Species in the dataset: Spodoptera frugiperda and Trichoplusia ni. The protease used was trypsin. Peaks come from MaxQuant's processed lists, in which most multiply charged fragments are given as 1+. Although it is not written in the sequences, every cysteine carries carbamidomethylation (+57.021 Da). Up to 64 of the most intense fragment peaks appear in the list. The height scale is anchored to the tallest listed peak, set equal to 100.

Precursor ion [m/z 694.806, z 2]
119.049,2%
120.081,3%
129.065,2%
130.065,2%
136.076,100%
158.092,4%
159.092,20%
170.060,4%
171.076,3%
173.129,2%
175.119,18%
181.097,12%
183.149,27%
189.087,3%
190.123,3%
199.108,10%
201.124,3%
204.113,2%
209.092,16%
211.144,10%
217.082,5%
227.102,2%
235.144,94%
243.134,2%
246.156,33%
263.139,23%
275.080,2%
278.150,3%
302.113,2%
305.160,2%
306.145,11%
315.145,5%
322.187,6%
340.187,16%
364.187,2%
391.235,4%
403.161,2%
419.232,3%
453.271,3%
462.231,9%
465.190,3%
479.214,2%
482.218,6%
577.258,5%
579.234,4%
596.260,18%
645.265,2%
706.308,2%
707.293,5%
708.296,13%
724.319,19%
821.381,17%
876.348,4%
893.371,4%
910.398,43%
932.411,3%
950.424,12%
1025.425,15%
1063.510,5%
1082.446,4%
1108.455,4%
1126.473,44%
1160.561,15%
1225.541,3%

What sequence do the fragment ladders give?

The precursor is at m/z 694.806, its charge is 2+, and its neutral mass is 1387.597 Da.

y series (read from the C-terminus; start 19.018, water plus a proton):
y1 175.119: +156.101 = R
y2 322.187: +147.068 = F
y3 482.218: +160.031 = C(+57.02)
y4 596.260: +114.042 = N
y5 724.319: +128.059 = Q
y6 910.398: +186.079 = W
y7 1025.425: +115.027 = D
y8 1126.473: +101.048 = T
y9 1225.541: +99.068 = V
Subtracting the last y ion from MH+: 163.06 = Y

b series, reading in from the N-terminus, initial value a proton (1.007):
b2 263.139: +262.132 = a gap that fits V + Y (order open)
b3 364.187: +101.048 = T
b4 479.214: +115.027 = D

matched_peptide = YVTDWQNCFR; calculated_mass = 1387.598 Da.

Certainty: almost certain
Ion assignments: 136.076: immonium Y, 235.144: a2, 1126.473: y8, 910.398: y6, 263.139: b2, 159.092: immonium W, 724.319: y5, 175.119: y1, 596.260: y4, 1025.425: y7, 482.218: y3, 322.187: y2, 707.293: y5-17, 217.082: internal-TD, 315.145: internal-WQ, 893.371: y6-17, 579.234: y4-17, 1108.455: y8-18, 158.092: y1-17, 120.081: immonium F, 189.087: internal-TD-28, 1225.541: y9, 201.124: internal-VT, 465.190: y3-17, 403.161: internal-TDW, 275.080: internal-NC, 302.113: internal-DW, 305.160: y2-17, 364.187: b3, 173.129: internal-VT-28, 479.214: b4